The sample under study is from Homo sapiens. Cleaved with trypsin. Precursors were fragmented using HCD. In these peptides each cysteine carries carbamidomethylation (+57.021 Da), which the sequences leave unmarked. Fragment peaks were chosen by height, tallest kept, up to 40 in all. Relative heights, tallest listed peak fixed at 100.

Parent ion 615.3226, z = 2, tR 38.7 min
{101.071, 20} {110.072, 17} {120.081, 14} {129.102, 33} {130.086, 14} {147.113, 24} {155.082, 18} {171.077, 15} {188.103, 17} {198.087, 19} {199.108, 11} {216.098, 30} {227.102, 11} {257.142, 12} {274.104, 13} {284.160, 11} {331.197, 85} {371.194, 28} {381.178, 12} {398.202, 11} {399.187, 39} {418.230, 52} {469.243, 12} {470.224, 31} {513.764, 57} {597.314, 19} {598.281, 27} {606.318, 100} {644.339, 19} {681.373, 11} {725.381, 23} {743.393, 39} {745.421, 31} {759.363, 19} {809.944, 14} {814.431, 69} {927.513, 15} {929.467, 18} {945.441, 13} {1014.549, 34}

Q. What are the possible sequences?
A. QSSLAEPVSPSK - 0.99

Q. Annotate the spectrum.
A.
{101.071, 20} [a1] {110.072, 17} [unassigned] {120.081, 14} [unassigned] {129.102, 33} [y1-H2O] {130.086, 14} [y1-NH3] {147.113, 24} [y1] {155.082, 18} [unassigned] {171.077, 15} [unassigned] {188.103, 17} [a2] {198.087, 19} [b2-H2O] {199.108, 11} [internal-EP-CO] {216.098, 30} [b2] {227.102, 11} [internal-EP] {257.142, 12} [unassigned] {274.104, 13} [unassigned] {284.160, 11} [internal-PVS] {331.197, 85} [y3] {371.194, 28} [internal-VSPS] {381.178, 12} [unassigned] {398.202, 11} [b4-H2O] {399.187, 39} [b4-NH3] {418.230, 52} [y4] {469.243, 12} [b5-H2O] {470.224, 31} [b5-NH3] {513.764, 57} [unassigned] {597.314, 19} [unassigned] {598.281, 27} [b6-H2O] {606.318, 100} [precursor-H2O 2+] {644.339, 19} [unassigned] {681.373, 11} [unassigned] {725.381, 23} [y7-H2O] {743.393, 39} [y7] {745.421, 31} [unassigned] {759.363, 19} [unassigned] {809.944, 14} [unassigned] {814.431, 69} [y8] {927.513, 15} [y9] {929.467, 18} [unassigned] {945.441, 13} [unassigned] {1014.549, 34} [y10]

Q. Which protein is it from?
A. A-kinase anchor protein 10, mitochondrial (AKAP10, O43572), residues 179 to 190.

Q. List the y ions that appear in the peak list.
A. y1, y3, y4, y7, y8, y9 and y10.

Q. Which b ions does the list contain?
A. b2.

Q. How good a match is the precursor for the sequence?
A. From the calculated m/z, 615.3222, an error of +0.6 ppm follows.